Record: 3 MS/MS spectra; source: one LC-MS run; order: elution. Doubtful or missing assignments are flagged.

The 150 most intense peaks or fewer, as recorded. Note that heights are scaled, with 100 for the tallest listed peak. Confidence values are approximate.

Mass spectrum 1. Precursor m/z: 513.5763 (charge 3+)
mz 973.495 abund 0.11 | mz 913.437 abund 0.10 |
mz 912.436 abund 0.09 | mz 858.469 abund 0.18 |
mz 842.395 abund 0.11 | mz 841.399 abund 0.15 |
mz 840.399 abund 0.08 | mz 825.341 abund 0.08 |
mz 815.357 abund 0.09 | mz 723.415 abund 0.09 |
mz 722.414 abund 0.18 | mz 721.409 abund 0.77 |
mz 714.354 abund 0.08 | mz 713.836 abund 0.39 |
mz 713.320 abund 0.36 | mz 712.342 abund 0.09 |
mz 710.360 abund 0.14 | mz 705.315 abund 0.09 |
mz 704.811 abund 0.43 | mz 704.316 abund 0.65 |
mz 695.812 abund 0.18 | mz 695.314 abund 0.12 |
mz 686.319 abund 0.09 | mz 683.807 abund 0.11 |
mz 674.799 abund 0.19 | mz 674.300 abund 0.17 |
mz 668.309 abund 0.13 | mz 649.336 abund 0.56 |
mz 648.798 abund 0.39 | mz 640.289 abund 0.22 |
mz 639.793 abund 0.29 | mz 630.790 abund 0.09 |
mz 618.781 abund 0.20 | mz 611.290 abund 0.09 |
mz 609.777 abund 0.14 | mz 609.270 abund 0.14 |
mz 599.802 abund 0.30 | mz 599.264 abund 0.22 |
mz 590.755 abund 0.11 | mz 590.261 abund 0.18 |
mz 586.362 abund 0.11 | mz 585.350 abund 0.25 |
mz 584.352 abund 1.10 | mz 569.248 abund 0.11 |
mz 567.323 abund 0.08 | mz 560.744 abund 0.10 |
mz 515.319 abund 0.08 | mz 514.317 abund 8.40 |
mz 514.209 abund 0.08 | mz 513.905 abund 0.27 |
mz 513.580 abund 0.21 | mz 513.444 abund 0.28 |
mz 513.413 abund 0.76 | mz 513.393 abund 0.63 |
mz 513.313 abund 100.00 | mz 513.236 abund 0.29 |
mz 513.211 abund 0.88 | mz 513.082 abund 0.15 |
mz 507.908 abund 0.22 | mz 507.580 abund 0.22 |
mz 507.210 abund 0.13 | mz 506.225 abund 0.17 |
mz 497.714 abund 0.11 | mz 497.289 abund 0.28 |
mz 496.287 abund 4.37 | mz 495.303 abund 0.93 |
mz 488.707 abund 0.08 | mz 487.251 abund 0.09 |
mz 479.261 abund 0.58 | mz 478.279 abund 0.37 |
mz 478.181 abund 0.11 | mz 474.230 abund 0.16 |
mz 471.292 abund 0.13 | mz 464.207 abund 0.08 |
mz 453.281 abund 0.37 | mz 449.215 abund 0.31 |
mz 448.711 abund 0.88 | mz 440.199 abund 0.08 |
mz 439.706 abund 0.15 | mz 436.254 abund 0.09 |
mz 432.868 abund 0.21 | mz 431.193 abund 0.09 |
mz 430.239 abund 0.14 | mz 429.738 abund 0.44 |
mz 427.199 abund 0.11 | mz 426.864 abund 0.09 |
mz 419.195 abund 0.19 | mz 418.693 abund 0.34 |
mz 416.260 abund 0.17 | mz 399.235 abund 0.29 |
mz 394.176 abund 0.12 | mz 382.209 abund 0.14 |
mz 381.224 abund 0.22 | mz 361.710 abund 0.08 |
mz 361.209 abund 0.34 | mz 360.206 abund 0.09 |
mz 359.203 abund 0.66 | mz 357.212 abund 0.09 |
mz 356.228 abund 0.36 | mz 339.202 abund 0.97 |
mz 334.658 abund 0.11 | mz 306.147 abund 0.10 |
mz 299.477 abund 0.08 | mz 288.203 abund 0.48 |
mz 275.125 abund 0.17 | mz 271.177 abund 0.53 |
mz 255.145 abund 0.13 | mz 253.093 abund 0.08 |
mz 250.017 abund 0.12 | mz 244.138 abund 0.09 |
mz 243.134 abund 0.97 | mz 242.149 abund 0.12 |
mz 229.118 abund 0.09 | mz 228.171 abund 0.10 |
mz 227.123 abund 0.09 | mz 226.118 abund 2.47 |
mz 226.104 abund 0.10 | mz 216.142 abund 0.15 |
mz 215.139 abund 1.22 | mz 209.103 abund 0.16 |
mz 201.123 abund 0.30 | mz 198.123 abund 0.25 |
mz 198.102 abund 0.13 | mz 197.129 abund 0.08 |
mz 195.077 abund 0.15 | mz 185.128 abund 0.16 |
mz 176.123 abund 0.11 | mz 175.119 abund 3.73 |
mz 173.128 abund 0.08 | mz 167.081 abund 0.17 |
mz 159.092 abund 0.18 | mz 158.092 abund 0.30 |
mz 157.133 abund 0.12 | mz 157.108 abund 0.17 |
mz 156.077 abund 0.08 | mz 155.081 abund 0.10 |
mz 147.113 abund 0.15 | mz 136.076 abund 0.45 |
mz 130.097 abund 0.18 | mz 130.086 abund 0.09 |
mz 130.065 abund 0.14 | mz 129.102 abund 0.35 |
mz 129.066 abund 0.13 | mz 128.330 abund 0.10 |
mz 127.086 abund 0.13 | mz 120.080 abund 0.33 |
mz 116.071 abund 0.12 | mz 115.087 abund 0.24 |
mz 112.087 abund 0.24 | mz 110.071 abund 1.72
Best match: IEVWDHHAPQLR plus a calcium ion in place of two protons (+37.947 Da), site not determined
Probability: 0.90
Could also be: -
Assignments: y1 at 175.119, y2 at 288.203, y3 at 416.260, y5 at 584.352, y6 at 721.409, y6 2+ at 361.209, y7 at 858.469, y7 2+ at 429.738, y8 2+ at 506.225, y9 2+ at 599.264, y10 2+ at 648.798, y10 3+ at 432.868, y11 2+ at 713.320, b2 at 243.134, y1-H2O at 157.108, y1-NH3 at 158.092, y2-NH3 at 271.177, y3-NH3 at 399.235, y4-H2O at 495.303, y4-NH3 at 496.287, y5-NH3 at 567.323, y8-NH3 2+ at 497.714, y9-H2O 2+ at 590.261, y9-NH3 2+ at 590.755, y10-H2O 2+ at 639.793, y11-H2O 2+ at 704.316, a2 at 215.139, parent 3+ at 513.580, internal PQ-CO at 198.123, internal EV-CO at 201.123, internal HA at 209.103, internal PQ at 226.118, internal EV at 229.118, internal QL at 242.149, internal HH at 275.125, internal PQL at 339.202, imm H at 110.071, imm R-NH3 at 112.087, imm W at 159.092, y1 M+1 at 176.123, a2 M+1 at 216.142, internal PQ M+1 at 227.123, b2 M+1 at 244.138, y6 2+ M+1 at 361.710, y7 2+ M+1 at 430.239, y4-NH3 M+1 at 497.289, y5 M+1 at 585.350, y10-H2O 2+ M+1 at 640.289, y6 M+1 at 722.414, y6 M+2 at 723.415

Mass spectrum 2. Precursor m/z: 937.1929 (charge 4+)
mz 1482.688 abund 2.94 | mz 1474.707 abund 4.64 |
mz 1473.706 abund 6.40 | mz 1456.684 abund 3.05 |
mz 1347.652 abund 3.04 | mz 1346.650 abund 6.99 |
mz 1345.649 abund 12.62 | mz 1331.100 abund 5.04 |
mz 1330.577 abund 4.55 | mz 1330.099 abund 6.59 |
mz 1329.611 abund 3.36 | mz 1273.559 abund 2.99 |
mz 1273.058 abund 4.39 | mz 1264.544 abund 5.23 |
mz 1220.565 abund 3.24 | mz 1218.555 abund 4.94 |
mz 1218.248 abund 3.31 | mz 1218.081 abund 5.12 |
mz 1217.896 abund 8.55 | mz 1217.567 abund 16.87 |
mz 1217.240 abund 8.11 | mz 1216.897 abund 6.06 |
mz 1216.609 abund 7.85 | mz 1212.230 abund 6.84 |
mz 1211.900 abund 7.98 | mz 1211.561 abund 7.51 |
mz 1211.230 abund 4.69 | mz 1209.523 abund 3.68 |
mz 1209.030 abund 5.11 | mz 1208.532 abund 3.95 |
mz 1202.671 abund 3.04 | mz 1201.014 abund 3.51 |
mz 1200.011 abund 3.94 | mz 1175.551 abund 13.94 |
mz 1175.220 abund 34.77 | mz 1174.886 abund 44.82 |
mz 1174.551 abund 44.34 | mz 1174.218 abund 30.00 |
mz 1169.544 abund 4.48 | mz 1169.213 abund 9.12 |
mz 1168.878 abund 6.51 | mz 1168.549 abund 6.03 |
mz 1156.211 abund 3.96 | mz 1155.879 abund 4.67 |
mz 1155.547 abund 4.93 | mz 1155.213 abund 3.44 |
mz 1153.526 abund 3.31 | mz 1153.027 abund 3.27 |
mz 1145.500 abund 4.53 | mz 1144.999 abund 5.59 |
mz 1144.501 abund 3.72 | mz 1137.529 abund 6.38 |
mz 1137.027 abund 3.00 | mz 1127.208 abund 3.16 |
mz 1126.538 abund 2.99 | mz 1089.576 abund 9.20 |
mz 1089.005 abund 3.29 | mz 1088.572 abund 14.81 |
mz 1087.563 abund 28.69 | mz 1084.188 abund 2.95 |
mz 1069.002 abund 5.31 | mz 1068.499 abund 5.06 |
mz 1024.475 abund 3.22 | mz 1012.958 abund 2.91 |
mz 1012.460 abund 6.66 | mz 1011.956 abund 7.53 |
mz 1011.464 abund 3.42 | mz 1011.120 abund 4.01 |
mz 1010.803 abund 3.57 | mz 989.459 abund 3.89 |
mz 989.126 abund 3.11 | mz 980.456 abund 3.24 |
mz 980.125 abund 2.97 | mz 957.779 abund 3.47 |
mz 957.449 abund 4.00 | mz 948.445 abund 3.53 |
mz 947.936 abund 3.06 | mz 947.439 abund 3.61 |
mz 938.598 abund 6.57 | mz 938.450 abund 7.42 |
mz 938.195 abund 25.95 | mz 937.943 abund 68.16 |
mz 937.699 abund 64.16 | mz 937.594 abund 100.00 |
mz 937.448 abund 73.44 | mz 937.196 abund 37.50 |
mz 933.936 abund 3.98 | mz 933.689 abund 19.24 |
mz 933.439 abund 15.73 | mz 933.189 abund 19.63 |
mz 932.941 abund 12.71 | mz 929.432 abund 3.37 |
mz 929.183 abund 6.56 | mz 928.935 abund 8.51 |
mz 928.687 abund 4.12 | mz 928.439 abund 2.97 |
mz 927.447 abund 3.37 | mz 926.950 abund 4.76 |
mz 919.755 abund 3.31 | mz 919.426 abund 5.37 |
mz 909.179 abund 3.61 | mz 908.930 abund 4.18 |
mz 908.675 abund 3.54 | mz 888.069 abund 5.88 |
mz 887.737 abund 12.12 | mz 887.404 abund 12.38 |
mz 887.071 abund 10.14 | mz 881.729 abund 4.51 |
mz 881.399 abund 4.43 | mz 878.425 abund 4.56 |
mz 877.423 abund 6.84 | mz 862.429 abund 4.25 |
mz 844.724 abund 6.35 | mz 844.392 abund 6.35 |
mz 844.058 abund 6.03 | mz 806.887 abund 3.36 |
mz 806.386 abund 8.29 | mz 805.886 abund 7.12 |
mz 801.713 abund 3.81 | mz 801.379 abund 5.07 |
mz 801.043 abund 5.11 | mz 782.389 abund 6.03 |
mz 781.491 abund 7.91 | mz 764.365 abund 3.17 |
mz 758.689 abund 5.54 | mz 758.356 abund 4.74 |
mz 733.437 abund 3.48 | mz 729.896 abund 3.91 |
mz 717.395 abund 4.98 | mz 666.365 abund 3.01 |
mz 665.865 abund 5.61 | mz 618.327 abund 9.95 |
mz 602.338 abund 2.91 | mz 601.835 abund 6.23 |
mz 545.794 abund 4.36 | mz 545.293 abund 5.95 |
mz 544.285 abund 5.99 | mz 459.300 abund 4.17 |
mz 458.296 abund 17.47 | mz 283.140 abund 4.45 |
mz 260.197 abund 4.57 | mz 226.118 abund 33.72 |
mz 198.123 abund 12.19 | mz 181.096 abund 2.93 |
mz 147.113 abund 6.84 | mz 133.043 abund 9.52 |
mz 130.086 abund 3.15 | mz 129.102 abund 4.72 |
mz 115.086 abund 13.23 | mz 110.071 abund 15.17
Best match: SQGPQQRPPLLQQC[Carbamidomethyl]C[Carbamidomethyl]N[Deamidated]ELHQEEPLC[Carbamidomethyl]VC[Carbamidomethyl]PTLK
Probability: 0.99
Could also be: -
Intensity explained: 57%
Assignments: y1 at 147.113, y2 at 260.197, y4 at 458.296, y5 at 618.327, y6 at 717.395, y7 at 877.423, y9 at 1087.563, y9 2+ at 544.285, y10 at 1216.609, y11 at 1345.649, y12 at 1473.706, y13 2+ at 805.886, y14 2+ at 862.429, y15 2+ at 926.950, y18 2+ at 1144.501, y19 2+ at 1208.532, y24 2+ at 1482.688, b7 at 782.389, b11 at 1202.671, b11 2+ at 601.835, b12 2+ at 665.865, b13 2+ at 729.896, b16 2+ at 947.439, b17 2+ at 1011.956, b18 2+ at 1068.499, b19 2+ at 1137.027, b19 3+ at 758.356, b20 3+ at 801.043, b21 3+ at 844.058, b22 2+ at 1330.099, b22 3+ at 887.071, b23 3+ at 919.426, y1-H2O at 129.102, y1-NH3 at 130.086, y12-NH3 at 1456.684, y19-NH3 2+ at 1200.011, parent-NH3 4+ at 932.941, parent 4+ at 937.196, internal PQ-CO at 198.123, internal PQ at 226.118, internal QGP at 283.140, imm H at 110.071, imm C(cam) at 133.043, y4 M+1 at 459.300, b11 2+ M+1 at 602.338, b12 2+ M+1 at 666.365, b19 3+ M+1 at 758.689, b20 3+ M+1 at 801.379, b20 3+ M+2 at 801.713, y13 2+ M+1 at 806.386, y13 2+ M+2 at 806.887, b21 3+ M+1 at 844.392, b21 3+ M+2 at 844.724, y7 M+1 at 878.425, b22 3+ M+1 at 887.404, b22 3+ M+2 at 887.737, b22 3+ M+3 at 888.069, b23 3+ M+1 at 919.755, y15 2+ M+1 at 927.447, parent-NH3 4+ M+1 at 933.189, parent-NH3 4+ M+2 at 933.439, parent-NH3 4+ M+3 at 933.689, parent 4+ M+1 at 937.448, parent 4+ M+2 at 937.699, parent 4+ M+3 at 937.943, b16 2+ M+1 at 947.936, b16 2+ M+2 at 948.445, b17 2+ M+1 at 1012.460, b17 2+ M+2 at 1012.958, b18 2+ M+1 at 1069.002, y9 M+1 at 1088.572, y9 M+2 at 1089.576, b19 2+ M+1 at 1137.529, y18 2+ M+1 at 1144.999, y18 2+ M+2 at 1145.500, y19 2+ M+1 at 1209.030, y19 2+ M+2 at 1209.523, y11 M+1 at 1346.650, y11 M+2 at 1347.652, y12 M+1 at 1474.707

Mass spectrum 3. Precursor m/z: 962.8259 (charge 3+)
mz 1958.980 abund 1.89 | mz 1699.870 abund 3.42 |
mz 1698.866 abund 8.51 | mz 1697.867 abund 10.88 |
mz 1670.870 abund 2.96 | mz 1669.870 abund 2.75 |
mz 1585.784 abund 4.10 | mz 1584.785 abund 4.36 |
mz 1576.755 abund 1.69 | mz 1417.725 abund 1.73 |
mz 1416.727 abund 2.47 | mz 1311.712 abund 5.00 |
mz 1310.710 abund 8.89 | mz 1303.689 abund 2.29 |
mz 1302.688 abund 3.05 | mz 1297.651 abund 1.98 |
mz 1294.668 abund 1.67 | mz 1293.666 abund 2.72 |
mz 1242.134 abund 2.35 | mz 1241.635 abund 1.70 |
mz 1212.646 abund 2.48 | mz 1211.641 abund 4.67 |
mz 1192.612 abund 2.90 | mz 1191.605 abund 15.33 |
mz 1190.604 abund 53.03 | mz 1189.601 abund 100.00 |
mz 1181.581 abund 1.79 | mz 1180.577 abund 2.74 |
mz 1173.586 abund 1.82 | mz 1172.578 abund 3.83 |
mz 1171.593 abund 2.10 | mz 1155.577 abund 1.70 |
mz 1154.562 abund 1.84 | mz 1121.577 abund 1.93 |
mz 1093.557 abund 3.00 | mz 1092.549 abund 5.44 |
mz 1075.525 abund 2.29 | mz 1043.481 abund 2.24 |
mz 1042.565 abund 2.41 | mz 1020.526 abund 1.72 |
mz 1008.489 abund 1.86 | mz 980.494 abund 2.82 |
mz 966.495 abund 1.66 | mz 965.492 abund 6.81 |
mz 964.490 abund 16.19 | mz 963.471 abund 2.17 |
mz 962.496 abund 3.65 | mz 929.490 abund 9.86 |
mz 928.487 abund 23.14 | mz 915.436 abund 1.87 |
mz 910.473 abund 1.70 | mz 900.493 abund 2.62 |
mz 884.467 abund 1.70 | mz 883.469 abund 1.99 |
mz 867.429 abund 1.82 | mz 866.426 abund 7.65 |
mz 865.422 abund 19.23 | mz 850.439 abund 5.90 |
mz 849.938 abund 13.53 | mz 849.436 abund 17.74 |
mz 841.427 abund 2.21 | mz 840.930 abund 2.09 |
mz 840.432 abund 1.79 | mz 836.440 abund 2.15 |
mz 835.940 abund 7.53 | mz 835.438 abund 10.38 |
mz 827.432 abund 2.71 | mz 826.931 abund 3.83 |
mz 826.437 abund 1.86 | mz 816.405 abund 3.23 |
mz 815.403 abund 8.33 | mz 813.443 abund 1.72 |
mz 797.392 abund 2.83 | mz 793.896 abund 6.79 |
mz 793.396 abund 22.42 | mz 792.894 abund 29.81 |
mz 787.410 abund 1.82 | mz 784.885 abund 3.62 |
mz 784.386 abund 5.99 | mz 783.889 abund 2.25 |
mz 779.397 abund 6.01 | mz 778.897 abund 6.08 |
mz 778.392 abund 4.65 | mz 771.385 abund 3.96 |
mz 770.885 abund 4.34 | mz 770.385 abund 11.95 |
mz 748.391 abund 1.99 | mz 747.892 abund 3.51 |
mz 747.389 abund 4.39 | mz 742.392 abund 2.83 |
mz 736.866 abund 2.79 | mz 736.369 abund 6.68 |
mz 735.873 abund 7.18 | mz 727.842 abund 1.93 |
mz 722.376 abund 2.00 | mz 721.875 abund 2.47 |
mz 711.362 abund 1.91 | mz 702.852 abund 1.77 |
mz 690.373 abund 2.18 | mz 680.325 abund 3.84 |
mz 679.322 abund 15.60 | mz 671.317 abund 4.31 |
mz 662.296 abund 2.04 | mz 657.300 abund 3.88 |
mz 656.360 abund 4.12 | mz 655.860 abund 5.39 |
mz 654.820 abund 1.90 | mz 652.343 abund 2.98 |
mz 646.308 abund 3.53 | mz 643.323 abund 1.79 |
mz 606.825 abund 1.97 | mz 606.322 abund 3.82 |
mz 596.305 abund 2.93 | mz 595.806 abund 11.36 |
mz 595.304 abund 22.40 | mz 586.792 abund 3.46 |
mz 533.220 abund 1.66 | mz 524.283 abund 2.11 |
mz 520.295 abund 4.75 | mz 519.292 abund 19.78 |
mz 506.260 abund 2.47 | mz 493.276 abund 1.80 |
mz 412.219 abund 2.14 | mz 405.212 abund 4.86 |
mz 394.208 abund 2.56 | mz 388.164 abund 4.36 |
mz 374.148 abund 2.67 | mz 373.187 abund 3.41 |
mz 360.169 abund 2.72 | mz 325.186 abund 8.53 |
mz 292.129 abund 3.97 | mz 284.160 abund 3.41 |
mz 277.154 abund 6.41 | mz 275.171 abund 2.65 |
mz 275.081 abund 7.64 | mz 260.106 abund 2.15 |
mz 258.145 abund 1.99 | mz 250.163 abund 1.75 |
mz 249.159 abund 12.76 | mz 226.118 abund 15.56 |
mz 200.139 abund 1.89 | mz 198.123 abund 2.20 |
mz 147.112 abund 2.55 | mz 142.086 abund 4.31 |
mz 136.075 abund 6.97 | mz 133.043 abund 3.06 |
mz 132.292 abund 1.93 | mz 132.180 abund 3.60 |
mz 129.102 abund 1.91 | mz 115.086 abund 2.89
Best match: IYQTATHLPK[Carboxymethyl]VC[Carbamidomethyl]NIPQVSVC[Carbamidomethyl]PFQK
Probability: 0.75
Could also be: something else (0.25)
Assignments: y1 at 147.112, y2 at 275.171, y4 at 519.292, y5 at 679.322, y6 at 778.392, y7 at 865.422, y8 at 964.490, y9 at 1092.549, y10 at 1189.601, y10 2+ at 595.304, y11 at 1302.688, y12 at 1416.727, y13 at 1576.755, y16 at 1958.980, y21 2+ at 1241.635, b2 at 277.154, b3 at 405.212, b4 at 506.260, b7 at 815.403, b8 at 928.487, b10 at 1211.641, b10 2+ at 606.322, b11 at 1310.710, b11 2+ at 655.860, b12 2+ at 735.873, b13 at 1584.785, b13 2+ at 792.894, b14 at 1697.867, b14 2+ at 849.436, y1-H2O at 129.102, y2-NH3 at 258.145, y5-NH3 at 662.296, y9-NH3 at 1075.525, y10-H2O at 1171.593, y10-NH3 at 1172.578, y10-NH3 2+ at 586.792, b7-H2O at 797.392, b8-H2O at 910.473, b13-H2O 2+ at 783.889, b13-NH3 2+ at 784.386, b14-H2O 2+ at 840.432, b14-NH3 2+ at 840.930, b22-H2O 2+ at 1297.651, a2 at 249.159, a7 at 787.410, a8 at 900.493, a14 at 1669.870, internal PQ-CO at 198.123, internal PQ at 226.118, internal VC[Carbamidomethyl] at 260.106, internal C[Carbamidomethyl]N at 275.081, internal PK[Carboxymethyl] at 284.160, internal YQ at 292.129, internal NIP at 325.186, internal PFQ at 373.187, internal VC[Carbamidomethyl]N at 374.148, internal C[Carbamidomethyl]NI at 388.164, internal PQVS at 412.219, internal C[Carbamidomethyl]PFQ at 533.220, internal PK[Carboxymethyl]VC[Carbamidomethyl]N at 657.300, internal PQVSVC[Carbamidomethyl] at 671.317, internal PK[Carboxymethyl]VC[Carbamidomethyl]NI at 770.385, imm C(cam) at 133.043, imm Y at 136.075, a2 M+1 at 250.163, y4 M+1 at 520.295, y10 2+ M+1 at 595.806, y10 2+ M+2 at 596.305, b10 2+ M+1 at 606.825, b11 2+ M+1 at 656.360, y5 M+1 at 680.325, b12 2+ M+1 at 736.369, b12 2+ M+2 at 736.866, internal PK[Carboxymethyl]VC[Carbamidomethyl]NI M+1 at 771.385, b13-NH3 2+ M+1 at 784.885, b13 2+ M+1 at 793.396, b13 2+ M+2 at 793.896, b7 M+1 at 816.405, b14-NH3 2+ M+1 at 841.427, b14 2+ M+1 at 849.938, b14 2+ M+2 at 850.439, y7 M+1 at 866.426, y7 M+2 at 867.429, b8 M+1 at 929.490, y8 M+1 at 965.492, y8 M+2 at 966.495, y9 M+1 at 1093.557, y10-NH3 M+1 at 1173.586, y10 M+1 at 1190.604, y10 M+2 at 1191.605, y10 M+3 at 1192.612, b10 M+1 at 1212.646, y21 2+ M+1 at 1242.134, y11 M+1 at 1303.689, b11 M+1 at 1311.712, y12 M+1 at 1417.725, b13 M+1 at 1585.784, a14 M+1 at 1670.870, b14 M+1 at 1698.866, b14 M+2 at 1699.870

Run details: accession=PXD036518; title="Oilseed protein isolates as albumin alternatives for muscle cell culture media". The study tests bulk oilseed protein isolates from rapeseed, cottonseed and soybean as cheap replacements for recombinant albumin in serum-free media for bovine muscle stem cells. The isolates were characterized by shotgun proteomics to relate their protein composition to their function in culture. Sample details: organism: Brassica napus; material: rapeseed protein isolate; extract: alkaline extraction, acid precipitation, soluble at pH 7.2, ultrafiltration 3 kDa. Protein digestion was performed with trypsin. Acquisition details: instrument Orbitrap Exploris 480, fragmentation HCD.